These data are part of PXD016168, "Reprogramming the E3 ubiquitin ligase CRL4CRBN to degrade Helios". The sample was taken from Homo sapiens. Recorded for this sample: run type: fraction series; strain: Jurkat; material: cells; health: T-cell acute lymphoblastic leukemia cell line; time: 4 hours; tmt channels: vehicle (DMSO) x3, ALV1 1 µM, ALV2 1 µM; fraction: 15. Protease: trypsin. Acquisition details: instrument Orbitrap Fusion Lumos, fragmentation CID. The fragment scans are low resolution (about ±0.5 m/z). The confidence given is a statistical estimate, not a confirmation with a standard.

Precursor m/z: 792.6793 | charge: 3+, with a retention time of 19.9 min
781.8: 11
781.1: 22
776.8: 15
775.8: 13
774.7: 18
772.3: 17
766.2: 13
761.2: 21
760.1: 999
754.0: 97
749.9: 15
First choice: [TMT6plex]-SSGS[Phospho]PYGGGYGSGGGSGGYGSRR
ID confidence: 25%
Other candidates: [TMT6plex]-SSGSPYGGGYGSGGGSGGYGS[Phospho]RR, 5%; [TMT6plex]-SSGSPYGGGYGSGGGS[Phospho]GGYGSRR, 5%; [TMT6plex]-SS[Phospho]GSPYGGGYGSGGGSGGYGSRR, 5%
The peaks do not settle the modification site.
Precursor neutral mass: 2375.016 Da
Peak annotations for the leading candidate: 760.1 precursor-H3PO4 3+